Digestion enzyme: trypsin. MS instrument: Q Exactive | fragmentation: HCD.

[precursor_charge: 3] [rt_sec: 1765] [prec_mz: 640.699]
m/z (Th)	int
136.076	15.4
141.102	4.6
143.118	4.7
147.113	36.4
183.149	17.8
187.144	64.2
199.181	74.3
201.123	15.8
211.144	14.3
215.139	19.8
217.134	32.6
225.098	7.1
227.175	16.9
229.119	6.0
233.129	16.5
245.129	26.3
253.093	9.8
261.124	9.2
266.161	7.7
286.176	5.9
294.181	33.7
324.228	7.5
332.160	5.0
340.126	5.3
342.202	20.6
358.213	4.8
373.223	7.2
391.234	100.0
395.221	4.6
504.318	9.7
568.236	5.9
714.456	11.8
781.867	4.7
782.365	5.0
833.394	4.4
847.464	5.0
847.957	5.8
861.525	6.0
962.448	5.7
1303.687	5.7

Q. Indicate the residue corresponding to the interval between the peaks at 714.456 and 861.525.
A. Gap: 147.069 | Match: phenylalanine (F) | Residue mass: 147.068

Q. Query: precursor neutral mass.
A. 1919.075 Da, from (m/z − 1.00728) × 3.

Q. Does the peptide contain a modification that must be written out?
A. No, nothing to report.

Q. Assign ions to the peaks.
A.
ion	m/z
y1	147.113
int PI-CO	183.149
a2	199.181
int IS	201.123
int PI	211.144
int FP-CO	217.134
int SH	225.098
b2	227.175
int LD	229.119
int FP	245.129
int HD	253.093
int HK	266.161
y2	294.181
int PII	324.228
int SHD	340.126
b3	342.202
int FPI	358.213
y3-H2O	373.223
y3	391.234
y4	504.318
y6	714.456
y14^2	847.464
y7	861.525
b11	1303.687

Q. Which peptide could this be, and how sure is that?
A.
1. LLDISHDHKFPIIPFK (0.99)